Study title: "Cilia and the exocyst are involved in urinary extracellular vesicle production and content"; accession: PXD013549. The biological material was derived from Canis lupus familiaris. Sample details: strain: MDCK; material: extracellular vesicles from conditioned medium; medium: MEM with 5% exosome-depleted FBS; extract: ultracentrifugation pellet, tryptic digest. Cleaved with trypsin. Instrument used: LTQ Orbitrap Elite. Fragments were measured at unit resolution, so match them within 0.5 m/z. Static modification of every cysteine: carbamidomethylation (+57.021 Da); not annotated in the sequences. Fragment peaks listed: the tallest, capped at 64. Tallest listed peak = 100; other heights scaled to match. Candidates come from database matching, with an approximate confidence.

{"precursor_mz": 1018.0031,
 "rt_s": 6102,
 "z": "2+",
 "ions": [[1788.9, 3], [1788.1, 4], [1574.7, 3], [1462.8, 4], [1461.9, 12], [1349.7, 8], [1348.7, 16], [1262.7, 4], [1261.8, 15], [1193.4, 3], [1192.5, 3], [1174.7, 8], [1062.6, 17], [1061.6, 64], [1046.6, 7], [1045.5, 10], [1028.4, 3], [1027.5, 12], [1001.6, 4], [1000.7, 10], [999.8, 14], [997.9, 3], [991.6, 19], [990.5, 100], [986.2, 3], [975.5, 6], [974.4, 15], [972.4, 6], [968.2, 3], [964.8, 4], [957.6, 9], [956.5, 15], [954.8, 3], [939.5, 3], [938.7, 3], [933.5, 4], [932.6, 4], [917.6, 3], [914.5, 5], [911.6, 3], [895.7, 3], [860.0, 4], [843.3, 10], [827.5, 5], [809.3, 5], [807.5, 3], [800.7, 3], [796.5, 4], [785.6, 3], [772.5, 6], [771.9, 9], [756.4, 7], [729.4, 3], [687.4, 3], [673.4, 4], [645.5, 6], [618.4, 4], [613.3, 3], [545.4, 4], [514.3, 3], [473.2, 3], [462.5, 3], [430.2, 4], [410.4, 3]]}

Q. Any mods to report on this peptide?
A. None to report.

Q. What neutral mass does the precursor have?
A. (m/z − 1.00728) × 2 = 2033.992 Da.

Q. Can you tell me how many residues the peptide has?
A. Its length is 19 residues.

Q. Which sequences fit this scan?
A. ESEVEISSLAPCDGVTLTK (secure, 99%)

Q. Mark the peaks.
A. 618.4 is y6 | 687.4 is b6 | 756.4 is b7-H2O | 843.3 is b8-H2O | 956.5 is b9-H2O | 957.6 is b9-H2O iso1 | 974.4 is b9 | 975.5 is b9 iso1 | 990.5 is y9 | 991.6 is y9 iso1 | 1027.5 is b10-H2O | 1028.4 is b10-H2O iso1 | 1045.5 is b10 | 1046.6 is b10 iso1 | 1061.6 is y10 | 1062.6 is y10 iso1 | 1174.7 is y11 | 1261.8 is y12 | 1262.7 is y12 iso1 | 1348.7 is y13 | 1349.7 is y13 iso1 | 1461.9 is y14 | 1462.8 is y14 iso1

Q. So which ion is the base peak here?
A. m/z 990.5 corresponds to y9, i.e. the last 9 residues (PCDGVTLTK), charge 1+.

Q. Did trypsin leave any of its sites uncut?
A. Missed sites: 0.

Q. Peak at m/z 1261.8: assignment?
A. At m/z 1261.8 the ion is y12, which denotes the last 12 residues (SLAPCDGVTLTK), charge 1+.

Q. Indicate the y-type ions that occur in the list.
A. y6, y9, y10, y11, y12, y13 and y14.